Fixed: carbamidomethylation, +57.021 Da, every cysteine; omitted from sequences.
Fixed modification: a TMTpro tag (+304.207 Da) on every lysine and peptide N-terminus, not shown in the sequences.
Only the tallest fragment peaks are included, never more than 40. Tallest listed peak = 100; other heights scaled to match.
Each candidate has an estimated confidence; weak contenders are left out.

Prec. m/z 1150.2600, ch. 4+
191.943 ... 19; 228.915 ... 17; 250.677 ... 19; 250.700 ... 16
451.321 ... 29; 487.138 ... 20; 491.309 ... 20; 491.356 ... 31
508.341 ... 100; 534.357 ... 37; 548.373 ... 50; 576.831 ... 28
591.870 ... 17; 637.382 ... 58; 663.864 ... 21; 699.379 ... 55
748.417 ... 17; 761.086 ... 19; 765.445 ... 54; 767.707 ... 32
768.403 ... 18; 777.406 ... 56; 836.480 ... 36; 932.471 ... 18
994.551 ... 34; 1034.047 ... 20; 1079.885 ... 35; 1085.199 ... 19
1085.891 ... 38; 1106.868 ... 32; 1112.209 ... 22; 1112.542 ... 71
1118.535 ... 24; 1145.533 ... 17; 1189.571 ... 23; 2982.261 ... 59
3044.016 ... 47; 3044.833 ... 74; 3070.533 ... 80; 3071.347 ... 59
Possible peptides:
#1 KEGGGDSSASS[Phospho]PTEEEQEQGEM[Oxidation]SACSDEGTAQEGK (0.75)
#2 KEGGGDSSAS[Phospho]SPTEEEQEQGEM[Oxidation]SACSDEGTAQEGK (0.10)
#3 none of these (0.15)
The peaks do not settle the modification site.
Organism: Mus musculus
Identified fragments under the best match:
451.32 → y1
508.34 → y2
576.83 → b6²⁺
637.38 → y3
663.86 → b8²⁺
699.38 → b9²⁺
748.42 → y4-NH3
765.45 → y4
777.41 → b11-H3PO4²⁺
836.48 → y5
994.55 → y7

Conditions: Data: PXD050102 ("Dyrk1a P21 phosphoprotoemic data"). The origin of the sample is Mus musculus. Conditions of this sample: material: whole brain; time: postnatal day 21; extract: phosphopeptide immunoaffinity enrichment. The proteins underwent trypsin digestion. Instrument: Orbitrap Fusion; fragmentation: HCD.